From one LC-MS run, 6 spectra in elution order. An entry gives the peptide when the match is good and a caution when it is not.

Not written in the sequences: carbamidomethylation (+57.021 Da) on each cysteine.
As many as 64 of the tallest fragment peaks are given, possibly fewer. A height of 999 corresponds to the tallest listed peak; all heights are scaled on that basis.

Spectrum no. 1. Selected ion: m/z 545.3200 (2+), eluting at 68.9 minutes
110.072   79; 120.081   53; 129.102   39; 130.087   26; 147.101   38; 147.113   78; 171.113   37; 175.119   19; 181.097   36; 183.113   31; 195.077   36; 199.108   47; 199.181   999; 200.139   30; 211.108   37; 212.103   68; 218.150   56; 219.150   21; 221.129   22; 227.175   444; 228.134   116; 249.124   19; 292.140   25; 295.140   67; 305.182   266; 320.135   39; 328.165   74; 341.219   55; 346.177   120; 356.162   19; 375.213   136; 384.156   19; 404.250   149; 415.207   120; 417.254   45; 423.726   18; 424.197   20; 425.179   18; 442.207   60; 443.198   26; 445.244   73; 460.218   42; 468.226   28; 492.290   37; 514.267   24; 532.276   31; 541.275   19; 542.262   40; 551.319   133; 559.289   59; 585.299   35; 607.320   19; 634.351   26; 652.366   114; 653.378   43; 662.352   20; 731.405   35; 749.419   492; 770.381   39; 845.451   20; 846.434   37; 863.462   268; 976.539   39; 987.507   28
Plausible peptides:
#1 ILNPTFVSAK, probability 99%
Fragment annotation: {"a(2)+": 199.181, "y(7)+": 749.419, "b(2)+": 227.175, "y(8)+": 863.462, "y(3)+": 305.182, "y(4)+": 404.250, "y(7)++": 375.213, "y(5)+": 551.319, "internal PTF": 346.177, "internal LN": 228.134, "y(6)+": 652.366, "y(1)+": 147.113, "internal PTF-H2O": 328.165, "internal PTFV": 445.244, "internal NP": 212.103, "y(2)+": 218.150, "b(3)+": 341.219, "immonium F": 120.081, "internal PT": 199.108, "internal NPTF": 460.218, "y(9)+": 976.539, "y(1)-H2O+": 129.102, "internal PT-CO": 171.113, "y(8)-NH3+": 846.434, "internal PT-H2O": 181.097, "y(7)-H2O+": 731.405, "internal PTFVS": 532.276, "y(2)-H2O+": 200.139, "y(6)-H2O+": 634.351, "y(1)-NH3+": 130.087, "internal TF-CO": 221.129, "y(8)-H2O+": 845.451, "internal TF": 249.124, "y(8)-NH3++": 423.726}

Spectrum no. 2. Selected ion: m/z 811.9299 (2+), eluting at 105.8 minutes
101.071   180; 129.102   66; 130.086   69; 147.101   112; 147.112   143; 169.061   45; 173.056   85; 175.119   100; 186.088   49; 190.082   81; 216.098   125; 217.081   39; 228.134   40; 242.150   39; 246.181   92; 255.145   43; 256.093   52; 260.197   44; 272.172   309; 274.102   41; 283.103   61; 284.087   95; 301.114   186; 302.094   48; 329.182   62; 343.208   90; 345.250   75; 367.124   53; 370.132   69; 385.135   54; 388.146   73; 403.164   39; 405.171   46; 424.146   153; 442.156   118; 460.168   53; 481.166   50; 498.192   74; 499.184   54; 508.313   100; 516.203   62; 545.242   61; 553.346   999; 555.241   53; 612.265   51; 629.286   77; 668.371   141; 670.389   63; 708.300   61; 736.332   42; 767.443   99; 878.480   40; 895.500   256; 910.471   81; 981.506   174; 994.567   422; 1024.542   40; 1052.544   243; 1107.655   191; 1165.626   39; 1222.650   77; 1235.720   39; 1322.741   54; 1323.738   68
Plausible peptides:
#1 DGQSQIVQVDPLAPR, probability 99%
Fragment annotation: {"y(5)+": 553.346, "y(9)+": 994.567, "y(2)+": 272.172, "y(8)+": 895.500, "y(10)+": 1107.655, "b(3)+": 301.114, "immonium Q": 101.071, "y(6)+": 668.371, "internal QS": 216.098, "y(1)+": 175.119, "y(7)+": 767.443, "b(3)-NH3+": 284.087, "y(3)+": 343.208, "b(2)+": 173.056, "b(6)+": 629.286, "b(5)-H2O+": 498.192, "b(4)+": 388.146, "b(4)-H2O+": 370.132, "y(12)+ isotope": 1323.738, "internal SQI": 329.182, "b(5)+": 516.203, "b(3)-H2O+": 283.103, "y(12)+": 1322.741, "b(5)-NH3+": 499.184, "b(6)-NH3+": 612.265, "internal GQ": 186.088, "y(2)-NH3+": 255.145, "internal VQ": 228.134, "y(8)-NH3+": 878.480, "internal QI": 242.150, "y(11)+": 1235.720}

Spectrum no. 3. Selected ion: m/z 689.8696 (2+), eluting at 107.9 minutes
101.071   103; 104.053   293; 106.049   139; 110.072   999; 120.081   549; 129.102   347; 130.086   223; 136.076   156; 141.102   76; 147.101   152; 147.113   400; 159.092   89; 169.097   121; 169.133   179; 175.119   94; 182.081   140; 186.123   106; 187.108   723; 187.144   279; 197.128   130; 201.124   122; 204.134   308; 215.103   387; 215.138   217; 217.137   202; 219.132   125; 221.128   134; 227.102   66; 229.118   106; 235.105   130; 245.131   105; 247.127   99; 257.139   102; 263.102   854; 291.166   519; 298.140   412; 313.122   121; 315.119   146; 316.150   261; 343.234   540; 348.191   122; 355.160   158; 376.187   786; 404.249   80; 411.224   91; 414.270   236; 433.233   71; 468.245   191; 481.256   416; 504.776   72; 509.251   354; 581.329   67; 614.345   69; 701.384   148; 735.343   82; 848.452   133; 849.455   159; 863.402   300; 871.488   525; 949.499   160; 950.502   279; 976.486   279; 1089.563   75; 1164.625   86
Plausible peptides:
#1 DVTLTFSAEAPVK isolated at M+1, probability 99%
Fragment annotation: {"a(2)+": 187.108, "immonium F": 120.081, "y(3)+": 343.234, "b(3)-H2O+": 298.140, "y(1)+": 147.113, "b(2)+": 215.103, "y(1)-H2O+": 129.102, "y(9)+ isotope": 950.502, "b(3)+": 316.150, "y(4)+": 414.270, "y(1)-NH3+": 130.086, "y(9)+": 949.499, "y(8)+ isotope": 849.455, "y(7)+": 701.384, "y(8)+": 848.452, "b(4)-H2O+": 411.224, "y(6)+": 614.345}

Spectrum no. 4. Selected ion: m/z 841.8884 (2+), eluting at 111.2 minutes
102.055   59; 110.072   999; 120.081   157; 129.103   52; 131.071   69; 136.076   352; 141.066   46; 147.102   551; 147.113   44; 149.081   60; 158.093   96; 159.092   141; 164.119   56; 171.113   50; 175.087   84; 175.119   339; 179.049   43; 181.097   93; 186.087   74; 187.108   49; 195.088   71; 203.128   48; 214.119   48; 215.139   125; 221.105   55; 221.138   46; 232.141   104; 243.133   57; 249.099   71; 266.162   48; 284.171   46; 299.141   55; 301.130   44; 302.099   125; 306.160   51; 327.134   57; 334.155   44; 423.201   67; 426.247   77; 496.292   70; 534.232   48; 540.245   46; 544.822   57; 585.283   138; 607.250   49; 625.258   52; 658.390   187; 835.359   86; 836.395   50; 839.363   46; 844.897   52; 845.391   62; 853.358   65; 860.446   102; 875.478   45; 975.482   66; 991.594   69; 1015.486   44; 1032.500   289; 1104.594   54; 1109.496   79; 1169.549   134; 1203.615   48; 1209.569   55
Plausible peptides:
#1 GTEWVTAVCFSPDGR isolated at M+1, probability 35%
#2 another sequence or form, probability 65%
Fragment annotation: {"y(1)+": 175.119, "immonium F": 120.081, "immonium W": 159.092, "y(2)+": 232.141, "y(1)-NH3+": 158.093, "y(10)+": 1109.496, "immonium E": 102.055, "b(2)-H2O+": 141.066}

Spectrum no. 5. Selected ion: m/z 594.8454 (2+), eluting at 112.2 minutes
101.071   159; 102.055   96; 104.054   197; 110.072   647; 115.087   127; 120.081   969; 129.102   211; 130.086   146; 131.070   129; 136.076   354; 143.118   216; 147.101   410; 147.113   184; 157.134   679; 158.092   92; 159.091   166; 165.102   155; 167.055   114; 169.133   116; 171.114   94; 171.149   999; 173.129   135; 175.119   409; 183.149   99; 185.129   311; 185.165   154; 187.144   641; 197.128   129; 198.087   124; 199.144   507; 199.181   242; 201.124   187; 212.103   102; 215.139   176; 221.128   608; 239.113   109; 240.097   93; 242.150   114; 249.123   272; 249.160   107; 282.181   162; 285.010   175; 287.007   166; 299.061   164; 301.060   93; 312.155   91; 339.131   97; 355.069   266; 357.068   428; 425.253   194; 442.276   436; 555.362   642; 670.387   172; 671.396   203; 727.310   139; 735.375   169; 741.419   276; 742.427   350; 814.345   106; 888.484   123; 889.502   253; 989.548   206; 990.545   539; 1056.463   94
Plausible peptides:
#1 VVTFADIPGIR isolated at M+1, probability 99%
Fragment annotation: {"a(2)+": 171.149, "immonium F": 120.081, "y(5)+": 555.362, "y(9)+ isotope": 990.545, "b(2)+": 199.144, "y(4)+": 442.276, "y(1)+": 175.119, "y(7)+ isotope": 742.427, "y(7)+": 741.419, "y(9)+": 989.548, "y(6)+ isotope": 671.396, "y(4)-NH3+": 425.253, "y(6)+": 670.387, "b(3)-H2O+": 282.181, "y(8)+": 888.484, "y(1)-NH3+": 158.092}

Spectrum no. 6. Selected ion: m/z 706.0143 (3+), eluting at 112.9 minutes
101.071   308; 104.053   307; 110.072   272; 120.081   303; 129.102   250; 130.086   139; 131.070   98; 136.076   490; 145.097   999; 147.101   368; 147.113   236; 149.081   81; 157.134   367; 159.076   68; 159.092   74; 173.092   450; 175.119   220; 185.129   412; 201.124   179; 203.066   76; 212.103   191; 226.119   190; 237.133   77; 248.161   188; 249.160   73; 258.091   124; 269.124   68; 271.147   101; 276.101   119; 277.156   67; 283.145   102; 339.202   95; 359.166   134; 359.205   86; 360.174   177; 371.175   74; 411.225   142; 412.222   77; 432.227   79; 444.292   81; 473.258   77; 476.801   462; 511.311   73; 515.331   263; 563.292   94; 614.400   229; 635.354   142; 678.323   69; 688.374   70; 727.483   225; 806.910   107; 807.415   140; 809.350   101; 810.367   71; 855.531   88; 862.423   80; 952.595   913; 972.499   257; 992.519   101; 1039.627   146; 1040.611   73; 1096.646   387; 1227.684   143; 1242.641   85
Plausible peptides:
#1 TASDQPCLHLASFYLYTK isolated at M+1, probability 90%
Fragment annotation: {"a(2)+": 145.097, "immonium Y": 136.076, "b(2)+": 173.092, "immonium Q": 101.071, "immonium F": 120.081, "immonium H": 110.072, "y(1)-H2O+": 129.102, "y(1)+": 147.113, "y(2)+": 248.161, "y(3)+": 411.225, "y(13)++ isotope": 807.415, "y(1)-NH3+": 130.086, "y(13)++": 806.910, "y(8)+": 992.519, "y(10)+": 1242.641, "y(14)-NH3++": 862.423, "internal PCL": 371.175}

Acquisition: This one is from Chlamydomonas reinhardtii. Enzyme used for proteolysis: trypsin. Which instrument and fragmentation? Q Exactive HF and HCD.